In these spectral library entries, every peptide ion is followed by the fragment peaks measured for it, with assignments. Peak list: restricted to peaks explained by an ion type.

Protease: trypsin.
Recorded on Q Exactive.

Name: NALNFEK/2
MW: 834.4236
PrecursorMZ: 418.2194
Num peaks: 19
102.0555 13 immonium E
120.0809 98 immonium F
129.1024 67 y1-18
130.0863 39 y1-17
147.1127 47 y1
158.0927 100 a2
169.0605 9 b2-17
186.0876 23 b2
258.1445 49 y2-18
271.1764 13 a3
276.1550 36 y2
299.1727 12 b3
375.2014 8 int(LNF)
391.1592 16 int(NFE)
423.2238 37 y3
520.2405 21 y4-17
537.2665 63 y4
650.3518 29 y5
721.3828 7 y6
Match probability: 0.99